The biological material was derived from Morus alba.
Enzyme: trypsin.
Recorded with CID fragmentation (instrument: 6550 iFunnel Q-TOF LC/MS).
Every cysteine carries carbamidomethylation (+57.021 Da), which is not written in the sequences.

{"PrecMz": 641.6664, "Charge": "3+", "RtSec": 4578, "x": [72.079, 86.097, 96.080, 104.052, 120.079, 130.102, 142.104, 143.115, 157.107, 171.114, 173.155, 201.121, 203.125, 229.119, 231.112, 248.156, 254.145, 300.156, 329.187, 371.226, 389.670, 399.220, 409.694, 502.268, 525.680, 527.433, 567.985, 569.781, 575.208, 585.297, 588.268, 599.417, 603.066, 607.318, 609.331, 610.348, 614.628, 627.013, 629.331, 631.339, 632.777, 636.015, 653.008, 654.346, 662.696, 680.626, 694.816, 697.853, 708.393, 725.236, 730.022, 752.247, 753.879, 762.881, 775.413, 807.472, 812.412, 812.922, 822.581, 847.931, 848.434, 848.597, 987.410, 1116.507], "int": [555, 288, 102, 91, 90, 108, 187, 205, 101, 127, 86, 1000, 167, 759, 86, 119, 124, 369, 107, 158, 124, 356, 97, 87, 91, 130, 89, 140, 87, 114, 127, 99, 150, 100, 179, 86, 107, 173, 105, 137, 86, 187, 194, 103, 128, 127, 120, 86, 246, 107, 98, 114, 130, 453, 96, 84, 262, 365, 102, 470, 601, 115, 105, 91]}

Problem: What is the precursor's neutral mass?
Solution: The expression (m/z − 1.00728) × 3 evaluates to 1921.977 Da.

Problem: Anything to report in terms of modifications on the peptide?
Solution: No modifications to list.

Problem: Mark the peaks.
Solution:
248.156,y2 +TK
609.331,y5 +DFV
708.393,y6 +V
807.472,y7 +V
762.881,y13^2
812.412,y14^2 +V
847.931,y15^2 +A
229.119,b2 +DL
300.156,b3 +A
399.220,b4 +V
629.331,b6 +MV
1116.507,b10
753.879,y13-18^2
201.121,a2
371.226,a4
171.114,int(AV)
72.079,imm. V
86.097,imm. L/I
104.052,imm. M
120.079,imm. F
848.434,y15^2 isotope

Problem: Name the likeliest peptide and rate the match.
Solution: {"DLAVMVKDDEVVDFVTK": 0.99}

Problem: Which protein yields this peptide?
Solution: Inosine-5'-monophosphate dehydrogenase (L484_019247, W9RD41, Morus notabilis), residues 193 to 209.

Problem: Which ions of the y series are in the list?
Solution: y2, y5, y6, y7, y13, y14 and y15.

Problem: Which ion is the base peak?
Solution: m/z 201.121 corresponds to a2, i.e. the first 2 residues (DL), charge 1+, minus CO.